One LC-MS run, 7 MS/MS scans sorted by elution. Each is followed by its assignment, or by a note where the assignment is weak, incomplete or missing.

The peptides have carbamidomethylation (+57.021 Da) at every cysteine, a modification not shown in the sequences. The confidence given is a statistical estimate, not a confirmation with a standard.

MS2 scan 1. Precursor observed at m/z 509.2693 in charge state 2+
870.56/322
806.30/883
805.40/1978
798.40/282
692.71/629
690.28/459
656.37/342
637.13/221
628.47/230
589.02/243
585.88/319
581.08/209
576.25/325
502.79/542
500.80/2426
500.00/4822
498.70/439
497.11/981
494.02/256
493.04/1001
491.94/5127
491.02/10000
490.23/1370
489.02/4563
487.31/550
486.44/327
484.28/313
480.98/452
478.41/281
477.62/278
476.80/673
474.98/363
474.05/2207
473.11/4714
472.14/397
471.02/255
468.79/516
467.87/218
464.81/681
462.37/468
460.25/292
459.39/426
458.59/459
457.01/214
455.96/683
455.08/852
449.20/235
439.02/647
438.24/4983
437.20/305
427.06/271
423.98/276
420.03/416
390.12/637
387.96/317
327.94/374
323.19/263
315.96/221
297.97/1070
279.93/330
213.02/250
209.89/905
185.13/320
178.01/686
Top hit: LVDNSVSQR
P(correct): 40%
Observed mass: 1016.524 Da
Marked peaks:
870.56/322 unknown
806.30/883 y7 iso1
805.40/1978 y7
798.40/282 unknown
692.71/629 unknown
690.28/459 y6
656.37/342 unknown
637.13/221 unknown
628.47/230 unknown
589.02/243 unknown
585.88/319 unknown
581.08/209 unknown
576.25/325 y5
502.79/542 unknown
500.80/2426 unknown
500.00/4822 p-H2O++
498.70/439 unknown
497.11/981 unknown
494.02/256 unknown
493.04/1001 unknown
491.94/5127 unknown
491.02/10000 unknown
490.23/1370 unknown
489.02/4563 y4
487.31/550 unknown
486.44/327 unknown
484.28/313 unknown
480.98/452 unknown
478.41/281 unknown
477.62/278 unknown
476.80/673 unknown
474.98/363 unknown
474.05/2207 unknown
473.11/4714 unknown
472.14/397 y4-NH3
471.02/255 unknown
468.79/516 unknown
467.87/218 unknown
464.81/681 unknown
462.37/468 unknown
460.25/292 unknown
459.39/426 unknown
458.59/459 unknown
457.01/214 unknown
455.96/683 unknown
455.08/852 unknown
449.20/235 unknown
439.02/647 unknown
438.24/4983 unknown
437.20/305 unknown
427.06/271 unknown
423.98/276 unknown
420.03/416 unknown
390.12/637 y3
387.96/317 unknown
327.94/374 unknown
323.19/263 unknown
315.96/221 unknown
297.97/1070 unknown
279.93/330 unknown
213.02/250 b2
209.89/905 unknown
185.13/320 a2
178.01/686 unknown

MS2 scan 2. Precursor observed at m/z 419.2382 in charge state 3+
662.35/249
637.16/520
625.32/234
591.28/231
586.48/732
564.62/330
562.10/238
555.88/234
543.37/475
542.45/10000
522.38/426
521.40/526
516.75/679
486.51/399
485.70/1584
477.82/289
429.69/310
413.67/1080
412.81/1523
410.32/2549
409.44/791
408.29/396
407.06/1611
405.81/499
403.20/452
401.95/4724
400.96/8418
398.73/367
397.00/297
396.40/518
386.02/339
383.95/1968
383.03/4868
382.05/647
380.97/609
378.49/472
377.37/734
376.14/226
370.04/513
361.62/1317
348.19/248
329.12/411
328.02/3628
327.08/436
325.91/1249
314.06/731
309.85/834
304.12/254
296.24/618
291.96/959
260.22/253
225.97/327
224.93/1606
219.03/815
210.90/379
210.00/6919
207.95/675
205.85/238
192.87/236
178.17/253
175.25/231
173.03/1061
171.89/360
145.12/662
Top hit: unknown
Observed mass: 1254.693 Da

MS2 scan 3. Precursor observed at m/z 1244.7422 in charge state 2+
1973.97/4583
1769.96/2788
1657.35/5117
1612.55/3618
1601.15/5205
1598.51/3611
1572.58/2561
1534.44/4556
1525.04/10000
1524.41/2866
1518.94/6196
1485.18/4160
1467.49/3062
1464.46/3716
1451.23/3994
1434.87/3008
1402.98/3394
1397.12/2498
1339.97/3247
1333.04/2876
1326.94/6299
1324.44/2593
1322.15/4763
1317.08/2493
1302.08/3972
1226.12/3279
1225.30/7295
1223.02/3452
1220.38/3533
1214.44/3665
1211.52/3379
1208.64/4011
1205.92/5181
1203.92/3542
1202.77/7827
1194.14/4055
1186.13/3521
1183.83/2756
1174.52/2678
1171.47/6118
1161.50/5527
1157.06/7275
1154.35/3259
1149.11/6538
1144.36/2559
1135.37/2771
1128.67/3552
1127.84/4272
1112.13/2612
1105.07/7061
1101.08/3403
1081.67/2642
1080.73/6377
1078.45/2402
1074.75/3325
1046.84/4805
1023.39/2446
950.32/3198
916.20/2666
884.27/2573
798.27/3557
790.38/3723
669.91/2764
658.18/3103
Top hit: unidentified
Observed mass: 2487.470 Da

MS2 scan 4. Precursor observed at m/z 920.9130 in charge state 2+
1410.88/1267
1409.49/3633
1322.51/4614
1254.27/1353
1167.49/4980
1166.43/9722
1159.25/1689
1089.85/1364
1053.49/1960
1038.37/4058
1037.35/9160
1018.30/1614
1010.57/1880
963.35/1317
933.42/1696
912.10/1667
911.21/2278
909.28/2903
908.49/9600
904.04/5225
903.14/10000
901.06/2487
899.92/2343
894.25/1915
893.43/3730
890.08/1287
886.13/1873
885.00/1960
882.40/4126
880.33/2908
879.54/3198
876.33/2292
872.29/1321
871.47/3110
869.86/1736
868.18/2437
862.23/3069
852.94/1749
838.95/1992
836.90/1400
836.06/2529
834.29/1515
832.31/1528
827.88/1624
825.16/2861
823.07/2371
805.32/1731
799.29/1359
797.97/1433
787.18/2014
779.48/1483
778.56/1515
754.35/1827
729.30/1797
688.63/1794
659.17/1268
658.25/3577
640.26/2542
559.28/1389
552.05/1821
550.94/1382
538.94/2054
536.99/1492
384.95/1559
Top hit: VANFSGVEEPQMSSACK
P(correct): 99%
Observed mass: 1839.811 Da
Marked peaks:
1410.88/1267 unknown
1409.49/3633 y13
1322.51/4614 y12
1254.27/1353 unknown
1167.49/4980 y10 iso1
1166.43/9722 y10
1159.25/1689 unknown
1089.85/1364 unknown
1053.49/1960 unknown
1038.37/4058 y9 iso1
1037.35/9160 y9
1018.30/1614 unknown
1010.57/1880 unknown
963.35/1317 unknown
933.42/1696 b9
912.10/1667 unknown
911.21/2278 unknown
909.28/2903 unknown
908.49/9600 y8
904.04/5225 unknown
903.14/10000 unknown
901.06/2487 unknown
899.92/2343 unknown
894.25/1915 unknown
893.43/3730 unknown
890.08/1287 unknown
886.13/1873 unknown
885.00/1960 unknown
882.40/4126 unknown
880.33/2908 unknown
879.54/3198 unknown
876.33/2292 unknown
872.29/1321 unknown
871.47/3110 y16++
869.86/1736 unknown
868.18/2437 unknown
862.23/3069 unknown
852.94/1749 unknown
838.95/1992 unknown
836.90/1400 unknown
836.06/2529 y15++
834.29/1515 unknown
832.31/1528 unknown
827.88/1624 unknown
825.16/2861 unknown
823.07/2371 unknown
805.32/1731 unknown
799.29/1359 unknown
797.97/1433 unknown
787.18/2014 unknown
779.48/1483 unknown
778.56/1515 unknown
754.35/1827 unknown
729.30/1797 unknown
688.63/1794 unknown
659.17/1268 b7-NH3 iso1
658.25/3577 b7-NH3
640.26/2542 unknown
559.28/1389 b6-NH3
552.05/1821 y5
550.94/1382 unknown
538.94/2054 unknown
536.99/1492 unknown
384.95/1559 unknown

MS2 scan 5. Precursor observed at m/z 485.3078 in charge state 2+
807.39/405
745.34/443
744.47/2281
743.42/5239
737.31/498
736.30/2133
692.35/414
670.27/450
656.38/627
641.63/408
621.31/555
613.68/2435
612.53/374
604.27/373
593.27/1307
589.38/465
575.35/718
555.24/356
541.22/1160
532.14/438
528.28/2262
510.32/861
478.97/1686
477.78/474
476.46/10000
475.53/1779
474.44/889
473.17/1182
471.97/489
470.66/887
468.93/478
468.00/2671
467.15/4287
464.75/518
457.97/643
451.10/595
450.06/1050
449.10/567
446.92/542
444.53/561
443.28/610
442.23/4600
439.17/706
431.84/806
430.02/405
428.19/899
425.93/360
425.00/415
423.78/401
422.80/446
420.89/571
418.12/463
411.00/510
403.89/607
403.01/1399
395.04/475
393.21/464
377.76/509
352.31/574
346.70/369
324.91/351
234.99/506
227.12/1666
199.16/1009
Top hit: ILSTIPLGR
P(correct): 70%
Observed mass: 968.601 Da
Marked peaks:
807.39/405 unknown
745.34/443 unknown
744.47/2281 y7 iso1
743.42/5239 y7
737.31/498 unknown
736.30/2133 unknown
692.35/414 unknown
670.27/450 unknown
656.38/627 y6
641.63/408 unknown
621.31/555 unknown
613.68/2435 unknown
612.53/374 unknown
604.27/373 unknown
593.27/1307 unknown
589.38/465 unknown
575.35/718 unknown
555.24/356 y5
541.22/1160 unknown
532.14/438 unknown
528.28/2262 b5
510.32/861 b5-H2O
478.97/1686 unknown
477.78/474 unknown
476.46/10000 p-H2O++
475.53/1779 unknown
474.44/889 unknown
473.17/1182 unknown
471.97/489 unknown
470.66/887 unknown
468.93/478 unknown
468.00/2671 unknown
467.15/4287 unknown
464.75/518 unknown
457.97/643 unknown
451.10/595 unknown
450.06/1050 unknown
449.10/567 unknown
446.92/542 unknown
444.53/561 unknown
443.28/610 y4 iso1
442.23/4600 y4
439.17/706 unknown
431.84/806 unknown
430.02/405 unknown
428.19/899 unknown
425.93/360 unknown
425.00/415 unknown
423.78/401 unknown
422.80/446 unknown
420.89/571 unknown
418.12/463 unknown
411.00/510 unknown
403.89/607 unknown
403.01/1399 unknown
395.04/475 unknown
393.21/464 unknown
377.76/509 unknown
352.31/574 unknown
346.70/369 unknown
324.91/351 unknown
234.99/506 unknown
227.12/1666 b2
199.16/1009 a2

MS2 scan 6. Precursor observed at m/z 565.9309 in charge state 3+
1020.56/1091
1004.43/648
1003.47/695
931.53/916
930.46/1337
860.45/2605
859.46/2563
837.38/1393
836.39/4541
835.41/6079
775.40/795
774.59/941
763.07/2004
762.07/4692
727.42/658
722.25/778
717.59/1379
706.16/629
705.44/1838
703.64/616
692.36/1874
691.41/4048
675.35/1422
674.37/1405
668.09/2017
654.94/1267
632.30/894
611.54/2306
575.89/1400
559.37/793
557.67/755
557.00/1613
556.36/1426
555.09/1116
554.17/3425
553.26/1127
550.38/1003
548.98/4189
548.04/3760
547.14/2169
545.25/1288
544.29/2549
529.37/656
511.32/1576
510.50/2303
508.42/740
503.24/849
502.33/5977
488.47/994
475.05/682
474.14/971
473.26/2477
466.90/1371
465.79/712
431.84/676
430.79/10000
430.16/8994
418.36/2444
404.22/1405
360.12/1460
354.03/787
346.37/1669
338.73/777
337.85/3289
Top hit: no confident match
Observed mass: 1694.771 Da

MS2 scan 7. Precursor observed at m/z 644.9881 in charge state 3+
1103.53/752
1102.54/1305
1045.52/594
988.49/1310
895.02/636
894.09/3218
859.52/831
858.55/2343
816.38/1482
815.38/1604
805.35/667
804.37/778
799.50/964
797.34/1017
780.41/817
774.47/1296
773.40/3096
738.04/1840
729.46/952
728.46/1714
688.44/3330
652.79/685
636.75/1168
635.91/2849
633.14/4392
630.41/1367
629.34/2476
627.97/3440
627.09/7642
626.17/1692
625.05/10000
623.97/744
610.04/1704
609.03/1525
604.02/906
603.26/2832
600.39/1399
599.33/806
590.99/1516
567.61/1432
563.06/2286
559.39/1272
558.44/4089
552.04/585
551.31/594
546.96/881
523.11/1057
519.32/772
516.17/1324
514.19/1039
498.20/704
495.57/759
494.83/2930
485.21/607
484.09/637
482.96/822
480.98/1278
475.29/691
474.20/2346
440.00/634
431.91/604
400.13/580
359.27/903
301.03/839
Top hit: GSSAAEDEQSTAAVAVQLAK
P(correct): 90%
Observed mass: 1931.942 Da
Marked peaks:
1103.53/752 unknown
1102.54/1305 unknown
1045.52/594 b11-H2O
988.49/1310 unknown
895.02/636 unknown
894.09/3218 b19++
859.52/831 unknown
858.55/2343 b18++
816.38/1482 unknown
815.38/1604 unknown
805.35/667 unknown
804.37/778 unknown
799.50/964 y8
797.34/1017 unknown
780.41/817 y15++
774.47/1296 unknown
773.40/3096 unknown
738.04/1840 b16++
729.46/952 y7 iso1
728.46/1714 y7
688.44/3330 b15++
652.79/685 b14++
636.75/1168 unknown
635.91/2849 unknown
633.14/4392 unknown
630.41/1367 unknown
629.34/2476 y6
627.97/3440 unknown
627.09/7642 unknown
626.17/1692 unknown
625.05/10000 unknown
623.97/744 unknown
610.04/1704 unknown
609.03/1525 unknown
604.02/906 unknown
603.26/2832 b13++
600.39/1399 unknown
599.33/806 unknown
590.99/1516 unknown
567.61/1432 b12++
563.06/2286 unknown
559.39/1272 y5 iso1
558.44/4089 y5
552.04/585 unknown
551.31/594 unknown
546.96/881 unknown
523.11/1057 unknown
519.32/772 unknown
516.17/1324 unknown
514.19/1039 unknown
498.20/704 unknown
495.57/759 unknown
494.83/2930 unknown
485.21/607 unknown
484.09/637 unknown
482.96/822 unknown
480.98/1278 unknown
475.29/691 unknown
474.20/2346 unknown
440.00/634 unknown
431.91/604 unknown
400.13/580 unknown
359.27/903 unknown
301.03/839 unknown

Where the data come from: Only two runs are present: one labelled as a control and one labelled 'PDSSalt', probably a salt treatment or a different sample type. The enzyme used for digestion was trypsin. Which fragmentation method? CID. The fragment scans are low resolution (about ±0.5 m/z).